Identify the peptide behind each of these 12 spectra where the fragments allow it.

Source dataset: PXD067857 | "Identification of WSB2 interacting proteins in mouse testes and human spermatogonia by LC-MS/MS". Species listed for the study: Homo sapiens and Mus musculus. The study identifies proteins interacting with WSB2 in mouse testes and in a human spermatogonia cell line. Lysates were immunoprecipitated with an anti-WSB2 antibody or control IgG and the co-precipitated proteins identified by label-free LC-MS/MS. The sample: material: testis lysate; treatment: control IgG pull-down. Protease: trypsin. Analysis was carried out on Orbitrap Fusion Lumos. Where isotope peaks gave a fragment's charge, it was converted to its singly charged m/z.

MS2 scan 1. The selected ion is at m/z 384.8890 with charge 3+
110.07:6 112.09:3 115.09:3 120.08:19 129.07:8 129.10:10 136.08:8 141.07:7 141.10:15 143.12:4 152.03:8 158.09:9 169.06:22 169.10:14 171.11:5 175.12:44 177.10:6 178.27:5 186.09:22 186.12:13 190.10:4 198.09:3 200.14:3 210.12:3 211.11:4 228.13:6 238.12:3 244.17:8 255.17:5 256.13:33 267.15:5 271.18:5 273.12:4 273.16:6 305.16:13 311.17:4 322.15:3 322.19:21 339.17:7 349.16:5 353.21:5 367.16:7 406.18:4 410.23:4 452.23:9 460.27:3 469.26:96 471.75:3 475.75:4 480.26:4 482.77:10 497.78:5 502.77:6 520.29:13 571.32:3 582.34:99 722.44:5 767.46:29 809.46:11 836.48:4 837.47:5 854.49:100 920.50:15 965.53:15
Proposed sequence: IGQSK(cam)IFFR
How sure: 90%
Monoisotopic mass: 1151.6451 Da; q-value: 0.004; Residues whose order the peaks leave open: none
Peak assignments: {"y6": 854.49, "y4": 582.34, "y3": 469.26, "y1": 175.12, "y5": 767.46, "internal-GQ": 186.09, "y2": 322.19, "F immonium": 120.08, "y7-NH3": 965.53, "y8++": 520.29, "y2-NH3": 305.16, "y7-H2O++": 482.77, "y1-NH3": 158.09, "y3-NH3": 452.23, "internal-SK(cam)": 273.16, "y6-NH3": 837.47, "b2": 171.11, "y6-H2O": 836.48, "internal-GQS": 273.12, "a2": 143.12, "b5": 571.32, "R-NH3 immonium": 112.09}

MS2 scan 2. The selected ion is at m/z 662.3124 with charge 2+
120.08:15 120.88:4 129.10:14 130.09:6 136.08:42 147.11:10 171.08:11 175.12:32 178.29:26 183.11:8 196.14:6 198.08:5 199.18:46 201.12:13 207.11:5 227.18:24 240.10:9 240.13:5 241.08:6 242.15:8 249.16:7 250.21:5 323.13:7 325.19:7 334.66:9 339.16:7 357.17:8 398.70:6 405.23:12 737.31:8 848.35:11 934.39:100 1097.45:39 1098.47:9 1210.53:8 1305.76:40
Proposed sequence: ILYS(-h2o)QC(cam)GDVMR
How sure: 90%
Monoisotopic mass: 1322.6111 Da; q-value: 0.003; Residues whose order the peaks leave open: S4-Q5, C6-D8, V9-M10
Peak assignments: {"y8": 934.39, "a2": 199.18, "Y immonium": 136.08, "y9": 1097.45, "y1": 175.12, "b2": 227.18, "y3": 405.23, "y10": 1210.53, "y6": 737.31}

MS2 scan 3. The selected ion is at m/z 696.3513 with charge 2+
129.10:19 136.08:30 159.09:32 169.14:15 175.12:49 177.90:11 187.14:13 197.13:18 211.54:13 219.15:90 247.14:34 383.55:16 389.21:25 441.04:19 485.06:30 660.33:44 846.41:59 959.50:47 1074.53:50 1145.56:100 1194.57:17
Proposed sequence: FVADLWK(fo)DVDR
How sure: 90%
Monoisotopic mass: 1390.6881 Da; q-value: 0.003; Residues whose order the peaks leave open: F1-V2, K7-D8, V9-D10
Peak assignments: {"y9": 1145.56, "a2": 219.15, "y6": 846.41, "y8": 1074.53, "y1": 175.12, "y7": 959.50, "y5": 660.33, "b2": 247.14, "W immonium": 159.09, "y3": 389.21}

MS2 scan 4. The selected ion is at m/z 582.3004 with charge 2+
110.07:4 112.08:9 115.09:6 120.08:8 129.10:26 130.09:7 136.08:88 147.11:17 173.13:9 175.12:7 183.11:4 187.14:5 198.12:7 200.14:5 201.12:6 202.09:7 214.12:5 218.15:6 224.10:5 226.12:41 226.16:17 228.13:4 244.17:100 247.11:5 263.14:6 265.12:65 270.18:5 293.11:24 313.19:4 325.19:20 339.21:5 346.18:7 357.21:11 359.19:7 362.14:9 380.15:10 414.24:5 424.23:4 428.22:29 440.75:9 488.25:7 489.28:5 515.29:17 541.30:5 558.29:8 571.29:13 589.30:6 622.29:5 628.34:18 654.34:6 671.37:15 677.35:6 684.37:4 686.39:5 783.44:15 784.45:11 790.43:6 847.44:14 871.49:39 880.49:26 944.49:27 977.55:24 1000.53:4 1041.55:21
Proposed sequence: YESLK(fo)GVDPK
How sure: 90%
Monoisotopic mass: 1162.5870 Da; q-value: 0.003; Residues whose order the peaks leave open: G6-V7
Peak assignments: {"y2": 244.17, "Y immonium": 136.08, "a2": 265.12, "y8": 871.49, "internal-K(fo)GVD": 428.22, "y1-H2O": 129.10, "b2": 293.11, "y1": 147.11, "y2-H2O": 226.16, "y5": 515.29, "y6": 671.37, "internal-SLK(fo)": 357.21, "y7": 784.45, "b3": 380.15, "internal-SL-CO": 173.13, "b3-H2O": 362.14, "y3": 359.19, "y1-NH3": 130.09, "internal-SL": 201.12, "internal-LK(fo)": 270.18, "internal-SLK(fo)G": 414.24, "internal-K(fo)G": 214.12, "internal-SLK(fo)-H2O": 339.21, "internal-SL-H2O": 183.11, "y9": 1000.53, "internal-K(fo)GV": 313.19}

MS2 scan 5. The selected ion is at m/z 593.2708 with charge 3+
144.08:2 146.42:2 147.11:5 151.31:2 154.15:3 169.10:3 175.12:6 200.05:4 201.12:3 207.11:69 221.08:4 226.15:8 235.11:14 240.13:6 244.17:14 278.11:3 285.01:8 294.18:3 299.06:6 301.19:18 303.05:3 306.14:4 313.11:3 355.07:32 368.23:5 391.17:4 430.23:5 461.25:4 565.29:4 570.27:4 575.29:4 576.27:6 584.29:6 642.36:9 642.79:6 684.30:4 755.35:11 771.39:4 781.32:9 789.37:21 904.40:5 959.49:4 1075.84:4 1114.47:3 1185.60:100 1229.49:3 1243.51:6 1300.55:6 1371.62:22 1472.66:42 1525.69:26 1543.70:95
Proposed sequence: SFATSSHRN(deam)TEEEGPK
How sure: 98%
Monoisotopic mass: 1776.7915 Da; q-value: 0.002; Source protein: Bcl-2-associated transcription factor 1 (Bclaf1, Q8K019); Residues whose order the peaks leave open: S1-F2, S6-N9, T10-E12
Peak assignments: {"y14": 1543.70, "a2": 207.11, "y13": 1472.66, "y14-H2O": 1525.69, "y12": 1371.62, "y7": 789.37, "y3": 301.19, "y2": 244.17, "b2": 235.11, "y2-H2O": 226.15, "y11++": 642.79, "y1": 147.11, "y4": 430.23, "b3": 306.14}

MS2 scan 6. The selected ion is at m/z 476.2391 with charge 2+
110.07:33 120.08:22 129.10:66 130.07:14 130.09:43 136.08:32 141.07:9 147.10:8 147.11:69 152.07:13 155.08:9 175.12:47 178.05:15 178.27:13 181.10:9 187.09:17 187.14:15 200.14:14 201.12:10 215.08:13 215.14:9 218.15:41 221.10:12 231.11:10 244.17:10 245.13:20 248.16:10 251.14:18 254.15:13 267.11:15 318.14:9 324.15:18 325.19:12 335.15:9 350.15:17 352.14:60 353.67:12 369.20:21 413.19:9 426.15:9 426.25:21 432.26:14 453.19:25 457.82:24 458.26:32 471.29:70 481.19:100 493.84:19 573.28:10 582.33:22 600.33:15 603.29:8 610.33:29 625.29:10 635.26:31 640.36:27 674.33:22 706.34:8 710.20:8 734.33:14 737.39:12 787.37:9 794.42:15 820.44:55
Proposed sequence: (+26)-MGHEPGVAK
How sure: 90%
Monoisotopic mass: 950.4644 Da; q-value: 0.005; Source protein: Claudin-11 (Cldn11, Q60771); Residues whose order the peaks leave open: P5-G6
Peak assignments: {"b4": 481.19, "y5": 471.29, "y1": 147.11, "y1-H2O": 129.10, "b3": 352.14, "y1-NH3": 130.09, "y2": 218.15, "H immonium": 110.07, "b6": 635.26, "a4": 453.19, "y6-H2O": 582.33, "y7++": 369.20, "a3": 324.15, "a2": 187.09, "internal-HE": 267.11, "y6": 600.33, "y8": 794.42, "b7": 734.33, "a1": 130.07, "y2-H2O": 200.14, "b2": 215.08, "internal-PGV": 254.15, "y7": 737.39, "internal-PGVA": 325.19, "y2-NH3": 201.12, "b6++": 318.14, "internal-PG": 155.08, "a7": 706.34}

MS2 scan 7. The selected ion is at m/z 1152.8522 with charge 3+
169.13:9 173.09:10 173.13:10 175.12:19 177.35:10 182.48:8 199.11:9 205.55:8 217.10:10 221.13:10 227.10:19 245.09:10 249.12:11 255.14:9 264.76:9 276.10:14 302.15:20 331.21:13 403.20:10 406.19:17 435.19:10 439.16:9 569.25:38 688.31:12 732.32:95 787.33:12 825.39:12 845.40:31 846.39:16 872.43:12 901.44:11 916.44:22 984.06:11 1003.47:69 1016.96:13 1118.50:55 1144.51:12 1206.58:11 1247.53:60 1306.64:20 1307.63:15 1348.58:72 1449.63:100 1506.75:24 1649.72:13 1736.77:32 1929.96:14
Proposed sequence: ATFTADTSSNTAYM(ox)QLSSLTTEDSAIYYC(cam)AR as its M+1 isotope
How sure: 98%
Monoisotopic mass: 3454.5181 Da; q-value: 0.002; Residues whose order the peaks leave open: A1-T2, F3-A12, Y13-L16, S18-L19, C29-A30
Peak assignments: {"y12": 1449.63, "y5": 732.32, "y11": 1348.58, "y8": 1003.47, "y10": 1247.53, "y9": 1118.50, "y4": 569.25, "y15": 1736.77, "y6": 845.40, "y7": 916.44, "b3-H2O": 302.15, "y1": 175.12, "y3": 406.19, "internal-M(ox)Q": 276.10, "y14": 1649.72, "y19++": 1144.51, "internal-TF": 249.12, "b2": 173.09, "internal-FTAD": 435.19, "b4-H2O": 403.20, "internal-TF-CO": 221.13}

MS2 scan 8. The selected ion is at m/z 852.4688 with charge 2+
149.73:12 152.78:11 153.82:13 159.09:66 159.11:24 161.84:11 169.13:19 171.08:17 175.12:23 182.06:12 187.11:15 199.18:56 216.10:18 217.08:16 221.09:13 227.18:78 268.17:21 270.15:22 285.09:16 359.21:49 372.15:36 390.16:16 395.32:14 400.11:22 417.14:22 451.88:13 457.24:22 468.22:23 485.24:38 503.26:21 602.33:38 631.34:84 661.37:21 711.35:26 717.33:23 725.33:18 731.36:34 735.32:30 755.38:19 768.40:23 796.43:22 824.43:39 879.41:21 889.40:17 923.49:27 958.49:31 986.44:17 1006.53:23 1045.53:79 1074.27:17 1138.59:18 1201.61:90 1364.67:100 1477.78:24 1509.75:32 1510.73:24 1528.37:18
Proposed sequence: LLIYAAS(fo)TLQSGVPSR
How sure: 25%
Lower-ranked matches: LLIYAAST(fo)LQSGVPSR, probability 10%; anything else, probability 65%
Localization is not certain.
Peak assignments, assuming the first: {"y13": 1364.67, "y12": 1201.61, "b2": 227.18, "a2": 199.18, "y3": 359.21, "y6": 602.33, "y14": 1477.78, "y1": 175.12}

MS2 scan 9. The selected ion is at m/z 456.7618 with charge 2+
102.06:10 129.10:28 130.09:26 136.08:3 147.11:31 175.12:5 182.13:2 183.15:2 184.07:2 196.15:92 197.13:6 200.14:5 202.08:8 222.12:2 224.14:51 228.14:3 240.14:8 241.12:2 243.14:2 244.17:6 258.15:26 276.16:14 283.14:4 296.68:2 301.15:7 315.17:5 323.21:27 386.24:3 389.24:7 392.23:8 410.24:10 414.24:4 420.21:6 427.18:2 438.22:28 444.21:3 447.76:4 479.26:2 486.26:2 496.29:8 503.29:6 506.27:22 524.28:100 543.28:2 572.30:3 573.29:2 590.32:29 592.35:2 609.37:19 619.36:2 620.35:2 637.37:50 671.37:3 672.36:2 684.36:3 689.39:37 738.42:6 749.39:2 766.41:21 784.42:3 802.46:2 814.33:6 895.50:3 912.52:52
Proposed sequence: none found

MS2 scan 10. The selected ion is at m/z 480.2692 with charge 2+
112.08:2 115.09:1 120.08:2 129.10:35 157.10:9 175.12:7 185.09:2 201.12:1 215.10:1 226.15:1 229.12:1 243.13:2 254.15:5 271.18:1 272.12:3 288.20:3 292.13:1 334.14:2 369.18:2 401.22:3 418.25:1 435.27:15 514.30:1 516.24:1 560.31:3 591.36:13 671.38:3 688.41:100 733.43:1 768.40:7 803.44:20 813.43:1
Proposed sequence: GVDPK(fo)FLR
How sure: 90%
Monoisotopic mass: 958.5236 Da; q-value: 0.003; Residues whose order the peaks leave open: G1-V2
Peak assignments: {"y5": 688.41, "a2": 129.10, "y6": 803.44, "y3": 435.27, "y4": 591.36, "b2": 157.10, "y1": 175.12, "internal-PK(fo)": 254.15, "y5-NH3": 671.38, "b3": 272.12, "y2": 288.20, "internal-PK(fo)F": 401.22, "b4": 369.18, "F immonium": 120.08, "internal-DPK(fo)F": 516.24, "internal-PK(fo)FL": 514.30, "y3-NH3": 418.25, "internal-PK(fo)-CO": 226.15, "internal-VD": 215.10, "y2-NH3": 271.18}

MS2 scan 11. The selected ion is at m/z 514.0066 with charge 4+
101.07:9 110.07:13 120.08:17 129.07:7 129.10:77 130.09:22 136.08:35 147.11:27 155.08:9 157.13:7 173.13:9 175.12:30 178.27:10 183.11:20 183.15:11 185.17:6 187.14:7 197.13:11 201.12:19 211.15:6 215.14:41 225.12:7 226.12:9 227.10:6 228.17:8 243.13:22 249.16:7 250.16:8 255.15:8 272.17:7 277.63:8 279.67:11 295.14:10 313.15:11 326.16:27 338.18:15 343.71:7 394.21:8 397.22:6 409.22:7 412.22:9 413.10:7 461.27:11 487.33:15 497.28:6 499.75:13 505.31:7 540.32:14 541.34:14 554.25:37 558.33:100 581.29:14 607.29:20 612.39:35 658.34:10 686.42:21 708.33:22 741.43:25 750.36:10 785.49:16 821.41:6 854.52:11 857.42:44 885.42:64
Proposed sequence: RHEMPPHIYAITDT(-h2o)AYR
How sure: 50%
Lower-ranked matches: RHEMPPHIYAITD(-h2o)TAYR, probability 30%; RHEMPPHIYAIT(-h2o)DTAYR, probability 10%
Localization is not certain.
Peak assignments, assuming the first: {"b7": 885.42, "a7": 857.42, "b4": 554.25, "Y immonium": 136.08, "y1": 175.12, "b5++": 326.16, "y6": 708.33, "y5": 607.29, "y2": 338.18, "b9++": 581.29, "H immonium": 110.07, "b8++": 499.75, "y5-H2O++": 295.14, "b4++": 277.63, "y3": 409.22}

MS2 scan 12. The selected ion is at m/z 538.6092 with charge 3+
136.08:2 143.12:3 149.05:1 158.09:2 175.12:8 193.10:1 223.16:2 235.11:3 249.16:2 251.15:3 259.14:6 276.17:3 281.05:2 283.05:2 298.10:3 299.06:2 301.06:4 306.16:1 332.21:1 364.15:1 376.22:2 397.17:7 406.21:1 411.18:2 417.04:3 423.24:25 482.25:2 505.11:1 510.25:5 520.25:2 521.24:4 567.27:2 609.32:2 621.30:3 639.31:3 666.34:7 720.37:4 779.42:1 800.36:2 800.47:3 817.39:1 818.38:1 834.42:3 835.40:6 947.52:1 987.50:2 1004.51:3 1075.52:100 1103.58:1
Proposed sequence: VC(cam)HLVGIN(-nh3)VTDFTR
How sure: 75%
Lower-ranked matches: anything else, probability 25%
Peak assignments: {"y3": 423.24, "y1": 175.12, "b3": 397.17, "b6": 666.34, "y2-NH3": 259.14, "y7": 835.40, "b4": 510.25, "y4-NH3": 521.24, "y6-H2O": 720.37, "y5": 639.31, "y2": 276.17, "y5-H2O": 621.30, "internal-C(cam)HL": 411.18, "y9-H2O": 987.50, "y4-H2O": 520.25, "b5": 609.32, "y1-NH3": 158.09, "a4": 482.25, "y3-NH3": 406.21, "internal-TDF": 364.15, "y7-H2O": 817.39, "b7": 779.42}